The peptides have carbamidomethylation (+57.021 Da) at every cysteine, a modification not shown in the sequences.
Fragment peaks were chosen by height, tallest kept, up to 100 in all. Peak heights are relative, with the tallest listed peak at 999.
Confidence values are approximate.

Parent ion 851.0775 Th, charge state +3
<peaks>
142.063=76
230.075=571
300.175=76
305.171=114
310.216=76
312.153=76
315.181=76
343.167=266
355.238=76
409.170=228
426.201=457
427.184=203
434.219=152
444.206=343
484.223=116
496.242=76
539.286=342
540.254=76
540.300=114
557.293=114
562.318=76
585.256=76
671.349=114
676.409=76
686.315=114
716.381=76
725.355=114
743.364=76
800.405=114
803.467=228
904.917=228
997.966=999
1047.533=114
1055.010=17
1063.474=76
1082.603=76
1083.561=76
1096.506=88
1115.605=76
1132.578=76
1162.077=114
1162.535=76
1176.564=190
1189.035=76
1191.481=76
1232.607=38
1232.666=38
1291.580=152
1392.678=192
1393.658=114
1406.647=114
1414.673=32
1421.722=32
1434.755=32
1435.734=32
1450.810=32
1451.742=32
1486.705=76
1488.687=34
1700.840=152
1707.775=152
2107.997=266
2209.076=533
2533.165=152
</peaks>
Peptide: DNLTLWTSDITDEGADEIKEASK
Reliability: 0.99
Not ruled out: n/a
Mods: none
Elemental formula: C108H171N27O44
Monoisotopic mass: 2550.1973 Da
Backbone bonds with an ion: 11 of 22
Protein match: 14-3-3-like protein (CEY00_Acc04008, A0A2R6RUB8)
Protein positions: 231-253
Taxon: Actinidia chinensis
Interpreted peaks:
230.075 b2
343.167 b3
426.201 b4-H2O
427.184 b4-NH3
434.219 y4
444.206 b4
539.286 b5-H2O
540.254 b5-NH3
557.293 b5
562.318 y5
725.355 b6-H2O
743.364 b6
904.917 y17^2
997.966 y18^2
1047.533 y10
1096.506 y20-NH3^2
1176.564 y11
1291.580 y12
1488.687 y14-NH3
1707.775 y16
2107.997 y19
2209.076 y20

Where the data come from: The specimen is from Actinidia chinensis. Recorded for this sample: material: extracellular vesicles from pollen; treatment: germinated pollen; medium: germination medium (10% sucrose, boric acid, calcium nitrate). The protease used was trypsin. Which instrument? TripleTOF 6600.